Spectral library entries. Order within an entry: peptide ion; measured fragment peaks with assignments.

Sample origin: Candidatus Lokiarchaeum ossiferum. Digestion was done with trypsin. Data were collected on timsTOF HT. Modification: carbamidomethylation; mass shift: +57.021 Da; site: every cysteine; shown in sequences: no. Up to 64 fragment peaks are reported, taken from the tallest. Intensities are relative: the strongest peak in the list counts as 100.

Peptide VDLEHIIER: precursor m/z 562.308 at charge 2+
201.1244/2
215.1000/4 [b2]
223.1534/3
243.1285/2
249.0965/4
267.1038/2
304.1577/9 [y2]
328.1850/12 [b3]
329.1843/3
334.1971/26 [y5^2]
346.2219/2
358.1591/4 [internal DLE]
380.1928/7 [internal LEH]
389.7041/2
389.7108/4 [y6-H2O^2]
398.7184/9 [y6^2]
399.2300/3 [y3-H2O]
408.1848/2
411.2208/2
417.2444/41 [y3]
418.2323/2
429.2373/2
437.2491/3
455.2608/38 [y7^2]
457.2231/7 [b4]
460.2527/3
493.2750/6 [internal LEHI]
495.2201/6 [internal DLEH]
495.7568/2
503.7706/3 [y8-H2O^2]
504.2573/2 [y8-NH3^2]
512.7741/54 [y8^2]
517.7597/2
517.7678/2
530.3287/62 [y4]
549.2572/2
553.3029/13 [parent-H2O^2]
566.2921/17 [a5]
594.2847/27 [b5]
595.2967/2
608.3016/4
650.3616/7 [y5-NH3]
667.3660/2
667.3867/100 [y5]
669.3846/2
679.3721/5 [a6]
689.3558/2 [b6-H2O]
707.3704/15 [b6]
708.3839/2
735.4076/2
778.4187/7 [y6-H2O]
792.4631/2 [a7]
796.4070/4
796.4303/52 [y6]
806.4192/2
820.4606/7 [b7]
909.5146/26 [y7]
909.5325/3
911.4942/2
949.4937/4 [b8]
1007.5187/3 [y8-NH3]
1007.5388/2
1024.5374/23 [y8]
1034.5225/3
Match confidence: 99%

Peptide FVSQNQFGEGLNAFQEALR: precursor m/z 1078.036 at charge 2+
276.1149/24
359.2376/25 [y3]
488.2766/33 [y4]
510.7372/18
514.3124/20
616.3376/62 [y5]
626.3878/39
704.3394/54 [b6]
763.4027/41 [y6]
808.4150/20
834.4515/45 [y7]
851.4051/93 [b7]
894.4410/18
909.4197/26
911.9612/25
940.4824/19
948.4858/48 [y8]
954.9657/100 [y17^2]
957.4604/21
963.0184/23
965.9668/19
966.4545/33
967.8866/19
971.7625/19
981.8207/19
984.1712/18
993.1287/19
1010.1622/19
1010.8630/44
1011.1529/18
1037.4702/45 [b9]
1039.1770/20
1039.5027/33
1039.8564/23
1057.5822/19
1061.1387/21
1065.4143/23
1066.5597/18
1066.9438/19
1069.0206/27 [parent-H2O^2]
1069.5209/65 [parent-NH3^2]
1070.0400/69
1072.8578/34
1073.5225/19
1080.0726/34
1083.0670/19
1089.0709/19
1106.2183/24
1106.8853/24
1118.5837/36 [y10]
1119.6080/21
1135.5745/20
1135.8882/34
1136.4894/18
1160.1135/19
1162.0970/18
1198.4706/26
1199.6278/22
1218.0609/22
1223.5917/18
1235.9747/28
1238.8894/19
1304.6497/42
1304.6676/23 [y12]
Match confidence: 99%

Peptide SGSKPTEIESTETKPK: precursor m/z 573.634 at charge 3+
244.1645/10 [y2]
321.6697/7
345.1065/11
368.7010/8
372.2555/11 [y3]
386.7113/15 [y7-H2O^2]
395.7029/8
395.7146/7 [y7^2]
396.2208/12
448.7142/7
451.2321/31 [y8-H2O^2]
473.3063/41 [y4]
496.9344/9
499.7426/10 [b10-H2O^2]
508.2465/8
516.7793/12 [y9^2]
522.2694/7
523.7104/7
540.2776/15 [b6-H2O]
541.2194/7
543.3153/15
544.9534/7
558.2862/16 [b6]
561.6244/24
567.6362/7 [parent-H2O^3]
567.9604/22 [parent-NH3^3]
569.7137/8
584.1924/7
586.3451/8
602.3500/41 [y5]
657.3506/7
669.3088/9
669.3236/31 [b7-H2O]
671.8494/13 [y12-NH3^2]
680.3589/11 [y12^2]
680.8522/18
687.3303/96 [b7]
687.3487/9
696.2535/7
703.3939/40 [y6]
737.3889/9
744.9010/12
756.3588/7
765.3494/13
766.3339/10
772.3942/10
772.4246/16 [y7-H2O]
787.9264/7 [y14^2]
790.4299/100 [y7]
791.4200/17
799.9130/8
800.4142/58 [b8]
800.4269/12
802.3882/7
810.3334/7
888.4066/9
919.4725/46 [y8]
920.4869/8
923.4087/18
929.4478/9
929.4619/9 [b9]
930.4744/13
941.4111/12
1017.4763/8
Match confidence: 99%

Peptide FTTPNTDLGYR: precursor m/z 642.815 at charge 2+
221.1250/6 [a2]
231.1083/8 [b2-H2O]
231.1178/3
246.0870/4
332.1584/15 [b3-H2O]
387.1971/3
395.2076/5 [y3]
396.7368/4
403.1592/4
415.7209/3
416.2346/3
436.7275/22
445.2433/5
453.7534/10
459.2294/3 [y8-H2O^2]
459.7146/4 [y8-NH3^2]
468.2214/4
468.2336/40 [y8^2]
475.2806/12
475.2919/4
500.7494/4
508.2796/3 [y4]
508.2965/4
509.2897/4
509.7256/4
509.7426/7
509.7528/10 [y9-H2O^2]
510.7660/4
518.7567/29 [y9^2]
551.2604/4
552.2733/3
570.2706/4
578.2504/4
585.2889/4
588.3544/5
588.3702/23
589.3864/3
612.2944/6
612.7992/7
616.2903/4
623.3185/5 [y5]
625.2927/4
625.3048/6
634.8123/3
724.3604/7 [y6]
735.4256/4
735.4348/6
781.4396/5
792.4635/3
793.4625/5
802.4066/3
802.4380/6
802.4547/8
838.4005/17 [y7]
844.3816/3
906.4993/9
927.4653/3
935.4233/4
935.4553/100 [y8]
956.5145/3
984.4633/3
1036.5096/34 [y9]
1038.5098/4
1139.5701/4
Match confidence: 99%

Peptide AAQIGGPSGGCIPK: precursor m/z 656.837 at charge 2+
242.1489/4 [internal QI]
243.1381/6
244.1477/4
244.1569/5
244.1623/3 [y2]
271.1389/25 [b3]
328.1591/5
330.2150/4
340.2068/4
341.1791/5
356.1846/3
356.2261/4
396.2236/3
409.2147/7
410.2006/3
413.1712/7
441.2433/3 [b5]
447.1939/4
456.1977/4
481.2297/4
481.2421/6 [b6-NH3]
498.2718/5 [b6]
515.2563/3
522.2650/4
522.2766/4
524.2399/4
541.2719/3
543.2755/3
571.3218/3
572.2505/11 [internal PSGGCI]
574.2113/5
576.8004/17 [y12-H2O^2]
585.8052/7 [y12^2]
590.2837/3
597.2757/3
603.2686/3
626.8091/6
631.3202/9 [y6]
632.2963/3
647.8264/3 [parent-H2O^2]
668.2701/4
668.2840/3
686.2797/6
686.2946/8
709.3519/3
718.3676/4 [y7]
815.3753/4
815.3949/4
815.4097/30 [y8]
816.3988/10
816.4323/4
872.4282/34 [y9]
873.4122/7
874.4193/8
929.4514/100 [y10]
930.4175/3
930.4346/3
931.4369/5
956.4297/5 [b11]
1042.5155/8
1042.5380/34 [y11]
1044.5211/9
1044.5541/5
1153.5173/4
Match confidence: 99%